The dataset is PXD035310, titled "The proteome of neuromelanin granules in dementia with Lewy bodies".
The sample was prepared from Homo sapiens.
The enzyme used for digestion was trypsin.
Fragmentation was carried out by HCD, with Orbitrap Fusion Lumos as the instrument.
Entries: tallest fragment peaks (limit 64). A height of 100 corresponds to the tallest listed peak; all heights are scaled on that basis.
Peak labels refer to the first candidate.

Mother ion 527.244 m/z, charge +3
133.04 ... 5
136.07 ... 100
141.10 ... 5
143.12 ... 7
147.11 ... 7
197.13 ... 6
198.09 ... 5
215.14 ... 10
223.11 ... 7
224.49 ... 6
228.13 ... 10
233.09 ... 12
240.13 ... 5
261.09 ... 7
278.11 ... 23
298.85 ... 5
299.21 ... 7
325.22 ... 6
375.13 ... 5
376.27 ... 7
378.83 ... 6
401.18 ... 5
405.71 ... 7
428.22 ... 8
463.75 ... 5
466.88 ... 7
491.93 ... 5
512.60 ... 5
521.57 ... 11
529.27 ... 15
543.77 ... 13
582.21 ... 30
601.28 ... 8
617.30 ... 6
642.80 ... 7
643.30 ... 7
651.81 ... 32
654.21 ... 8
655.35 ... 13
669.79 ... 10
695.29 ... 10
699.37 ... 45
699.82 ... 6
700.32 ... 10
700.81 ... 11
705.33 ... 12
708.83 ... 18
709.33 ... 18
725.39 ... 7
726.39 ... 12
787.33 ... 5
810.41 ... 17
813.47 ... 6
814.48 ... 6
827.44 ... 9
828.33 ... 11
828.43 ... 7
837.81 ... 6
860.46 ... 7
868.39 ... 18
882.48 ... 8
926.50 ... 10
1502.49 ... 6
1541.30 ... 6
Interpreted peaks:
mz,ion
133.04,C(cam) immonium
136.07,Y immonium
147.11,y1
197.13,int. LT-H2O
215.14,int. LT
228.13,int. VQ
261.09,b2-NH3
278.11,b2
375.13,int. DC[+57.0215]V
405.71,y7-NH3++
428.22,y3
463.75,y8++
521.57,prec-NH3+++
529.27,y4
543.77,y9++
601.28,y10++
642.80,y11-H2O++
643.30,y11-NH3++
651.81,y11++
654.21,b5
699.37,y6
699.82,y12-H2O++
700.32,y12-NH3++
700.81,y12-NH3++ isotope
708.83,y12++
709.33,y12++ isotope
810.41,y7-NH3
827.44,y7
926.50,y8
Candidate: YNTDC[+57.0215]VQGLTH[+57.0215]SK [fair]